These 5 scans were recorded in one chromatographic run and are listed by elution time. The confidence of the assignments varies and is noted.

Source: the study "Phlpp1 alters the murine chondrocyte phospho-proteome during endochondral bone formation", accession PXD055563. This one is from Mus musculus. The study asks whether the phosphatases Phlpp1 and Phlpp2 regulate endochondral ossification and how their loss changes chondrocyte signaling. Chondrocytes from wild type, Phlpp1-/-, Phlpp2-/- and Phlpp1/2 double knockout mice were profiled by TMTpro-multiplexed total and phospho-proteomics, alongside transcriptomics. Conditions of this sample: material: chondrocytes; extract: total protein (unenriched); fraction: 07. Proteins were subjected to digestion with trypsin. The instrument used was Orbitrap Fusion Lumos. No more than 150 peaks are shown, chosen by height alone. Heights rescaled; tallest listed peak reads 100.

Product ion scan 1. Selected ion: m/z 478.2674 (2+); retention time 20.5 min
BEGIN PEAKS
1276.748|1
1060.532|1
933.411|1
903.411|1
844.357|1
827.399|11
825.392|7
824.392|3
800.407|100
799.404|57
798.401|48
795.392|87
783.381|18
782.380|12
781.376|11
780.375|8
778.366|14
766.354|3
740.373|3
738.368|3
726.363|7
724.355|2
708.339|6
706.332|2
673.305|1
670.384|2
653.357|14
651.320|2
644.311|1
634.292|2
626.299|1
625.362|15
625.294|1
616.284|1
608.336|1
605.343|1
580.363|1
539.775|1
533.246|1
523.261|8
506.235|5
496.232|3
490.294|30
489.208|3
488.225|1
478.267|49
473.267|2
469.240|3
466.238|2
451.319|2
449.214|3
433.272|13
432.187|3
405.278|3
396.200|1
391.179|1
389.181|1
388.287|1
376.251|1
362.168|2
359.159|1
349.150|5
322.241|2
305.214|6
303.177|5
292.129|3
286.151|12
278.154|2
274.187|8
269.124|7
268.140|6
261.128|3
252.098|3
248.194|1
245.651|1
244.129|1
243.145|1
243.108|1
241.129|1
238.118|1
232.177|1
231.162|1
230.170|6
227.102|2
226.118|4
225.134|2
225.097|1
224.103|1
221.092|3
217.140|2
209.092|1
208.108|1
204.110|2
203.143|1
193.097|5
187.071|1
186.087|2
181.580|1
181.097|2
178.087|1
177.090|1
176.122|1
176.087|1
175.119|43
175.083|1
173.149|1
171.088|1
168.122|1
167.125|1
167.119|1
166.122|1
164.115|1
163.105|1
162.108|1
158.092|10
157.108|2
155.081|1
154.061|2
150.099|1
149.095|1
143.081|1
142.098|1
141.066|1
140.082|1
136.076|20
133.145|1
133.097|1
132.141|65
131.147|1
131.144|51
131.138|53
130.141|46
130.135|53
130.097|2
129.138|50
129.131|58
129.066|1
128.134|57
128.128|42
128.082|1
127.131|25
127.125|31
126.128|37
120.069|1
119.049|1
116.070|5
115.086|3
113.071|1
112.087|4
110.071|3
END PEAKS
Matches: none found

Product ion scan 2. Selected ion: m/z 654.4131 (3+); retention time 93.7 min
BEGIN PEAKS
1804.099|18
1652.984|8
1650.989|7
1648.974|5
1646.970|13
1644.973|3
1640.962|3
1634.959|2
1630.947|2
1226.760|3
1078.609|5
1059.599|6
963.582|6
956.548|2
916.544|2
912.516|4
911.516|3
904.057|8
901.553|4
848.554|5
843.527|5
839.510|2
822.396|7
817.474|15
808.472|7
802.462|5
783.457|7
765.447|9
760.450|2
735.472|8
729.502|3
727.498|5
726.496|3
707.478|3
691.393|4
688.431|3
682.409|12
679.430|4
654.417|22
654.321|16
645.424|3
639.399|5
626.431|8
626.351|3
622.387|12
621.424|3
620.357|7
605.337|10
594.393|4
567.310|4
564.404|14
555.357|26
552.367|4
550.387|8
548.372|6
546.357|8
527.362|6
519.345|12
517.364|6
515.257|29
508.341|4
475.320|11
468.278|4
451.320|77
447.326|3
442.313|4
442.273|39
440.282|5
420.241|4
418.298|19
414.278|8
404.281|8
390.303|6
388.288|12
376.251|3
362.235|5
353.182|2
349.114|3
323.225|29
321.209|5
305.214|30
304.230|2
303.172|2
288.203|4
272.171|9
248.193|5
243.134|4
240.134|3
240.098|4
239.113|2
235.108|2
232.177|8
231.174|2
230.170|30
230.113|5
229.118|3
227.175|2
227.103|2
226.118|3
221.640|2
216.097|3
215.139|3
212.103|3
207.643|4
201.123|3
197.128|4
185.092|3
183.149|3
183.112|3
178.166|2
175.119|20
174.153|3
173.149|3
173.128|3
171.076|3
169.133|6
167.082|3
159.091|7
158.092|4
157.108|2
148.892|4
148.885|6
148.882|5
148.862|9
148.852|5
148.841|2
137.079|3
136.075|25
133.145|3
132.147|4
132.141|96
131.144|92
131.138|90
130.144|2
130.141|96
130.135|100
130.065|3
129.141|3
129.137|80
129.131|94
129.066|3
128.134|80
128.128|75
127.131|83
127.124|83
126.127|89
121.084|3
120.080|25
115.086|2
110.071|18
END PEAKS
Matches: none found

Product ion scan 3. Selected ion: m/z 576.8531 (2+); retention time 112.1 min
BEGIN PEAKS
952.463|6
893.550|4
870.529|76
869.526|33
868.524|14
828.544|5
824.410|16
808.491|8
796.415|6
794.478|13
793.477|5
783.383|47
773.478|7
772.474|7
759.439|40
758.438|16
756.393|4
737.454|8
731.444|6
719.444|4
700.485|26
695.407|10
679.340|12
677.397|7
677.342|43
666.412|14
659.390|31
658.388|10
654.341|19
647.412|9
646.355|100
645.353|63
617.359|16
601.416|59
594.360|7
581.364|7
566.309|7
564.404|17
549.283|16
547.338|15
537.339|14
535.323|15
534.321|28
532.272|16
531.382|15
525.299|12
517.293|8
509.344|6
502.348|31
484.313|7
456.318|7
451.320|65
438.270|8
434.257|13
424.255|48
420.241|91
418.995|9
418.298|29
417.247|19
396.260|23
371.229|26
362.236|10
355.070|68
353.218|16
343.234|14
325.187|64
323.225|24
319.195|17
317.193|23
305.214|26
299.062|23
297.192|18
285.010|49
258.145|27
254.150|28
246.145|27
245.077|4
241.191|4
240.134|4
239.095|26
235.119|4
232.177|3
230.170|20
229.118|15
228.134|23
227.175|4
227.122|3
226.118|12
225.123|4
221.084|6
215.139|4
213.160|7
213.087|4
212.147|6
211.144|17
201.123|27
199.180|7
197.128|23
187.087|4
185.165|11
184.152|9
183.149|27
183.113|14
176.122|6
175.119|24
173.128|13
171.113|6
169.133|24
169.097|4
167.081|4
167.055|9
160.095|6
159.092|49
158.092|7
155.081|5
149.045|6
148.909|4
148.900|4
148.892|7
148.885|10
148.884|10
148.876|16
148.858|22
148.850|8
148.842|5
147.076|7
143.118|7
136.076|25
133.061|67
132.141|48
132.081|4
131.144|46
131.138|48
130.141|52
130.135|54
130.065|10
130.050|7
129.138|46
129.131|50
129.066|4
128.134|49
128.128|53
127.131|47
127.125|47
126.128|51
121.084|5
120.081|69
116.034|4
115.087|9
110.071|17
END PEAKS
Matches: unidentified
Several fragments fit a peptide of similar m/z: [TMTpro]-DPQLVPILIDAAR (3+, m/z 575.68): y1 175.119, y3 317.193, b2 517.293, b3 645.353, y6 658.388, b4 758.438, y8 868.524

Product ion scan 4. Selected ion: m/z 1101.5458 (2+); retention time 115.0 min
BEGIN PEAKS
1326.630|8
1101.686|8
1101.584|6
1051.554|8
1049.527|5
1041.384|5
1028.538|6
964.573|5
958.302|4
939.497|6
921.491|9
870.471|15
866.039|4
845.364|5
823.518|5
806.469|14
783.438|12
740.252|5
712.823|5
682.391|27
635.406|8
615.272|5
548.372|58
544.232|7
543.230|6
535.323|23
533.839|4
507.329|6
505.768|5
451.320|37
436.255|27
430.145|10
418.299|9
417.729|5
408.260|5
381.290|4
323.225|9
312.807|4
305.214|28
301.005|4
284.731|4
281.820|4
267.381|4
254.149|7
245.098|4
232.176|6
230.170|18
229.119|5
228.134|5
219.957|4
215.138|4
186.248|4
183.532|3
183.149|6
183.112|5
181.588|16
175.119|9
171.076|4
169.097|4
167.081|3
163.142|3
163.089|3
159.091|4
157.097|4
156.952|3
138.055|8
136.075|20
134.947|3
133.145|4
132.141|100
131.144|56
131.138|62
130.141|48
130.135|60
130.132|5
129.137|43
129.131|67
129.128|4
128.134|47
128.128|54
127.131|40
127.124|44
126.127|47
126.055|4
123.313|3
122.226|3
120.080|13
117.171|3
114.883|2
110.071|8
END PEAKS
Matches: no confident match

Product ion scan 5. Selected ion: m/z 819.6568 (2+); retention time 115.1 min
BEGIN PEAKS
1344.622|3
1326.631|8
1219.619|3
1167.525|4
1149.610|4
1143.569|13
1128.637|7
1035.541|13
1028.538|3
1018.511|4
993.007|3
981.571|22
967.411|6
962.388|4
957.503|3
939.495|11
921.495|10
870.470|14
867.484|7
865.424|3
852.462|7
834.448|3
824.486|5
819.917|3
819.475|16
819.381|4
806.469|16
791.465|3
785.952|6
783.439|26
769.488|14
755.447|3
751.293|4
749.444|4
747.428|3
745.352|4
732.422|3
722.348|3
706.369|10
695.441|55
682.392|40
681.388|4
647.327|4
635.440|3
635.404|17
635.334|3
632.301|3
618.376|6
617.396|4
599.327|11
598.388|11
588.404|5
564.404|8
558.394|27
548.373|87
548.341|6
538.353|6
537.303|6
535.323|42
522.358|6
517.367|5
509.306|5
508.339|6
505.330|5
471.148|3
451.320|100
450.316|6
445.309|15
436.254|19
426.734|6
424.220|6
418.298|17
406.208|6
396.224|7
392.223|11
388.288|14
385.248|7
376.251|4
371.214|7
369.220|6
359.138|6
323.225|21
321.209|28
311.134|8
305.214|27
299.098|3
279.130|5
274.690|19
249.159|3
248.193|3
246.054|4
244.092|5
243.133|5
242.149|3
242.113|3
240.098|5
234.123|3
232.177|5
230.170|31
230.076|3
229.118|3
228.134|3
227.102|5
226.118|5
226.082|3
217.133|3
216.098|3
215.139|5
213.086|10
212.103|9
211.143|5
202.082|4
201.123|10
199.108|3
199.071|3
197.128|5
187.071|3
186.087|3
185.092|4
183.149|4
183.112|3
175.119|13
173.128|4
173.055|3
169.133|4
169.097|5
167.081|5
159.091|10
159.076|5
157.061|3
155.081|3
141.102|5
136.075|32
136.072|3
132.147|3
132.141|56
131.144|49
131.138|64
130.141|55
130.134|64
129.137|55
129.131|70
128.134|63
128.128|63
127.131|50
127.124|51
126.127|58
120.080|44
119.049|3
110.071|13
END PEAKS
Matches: none found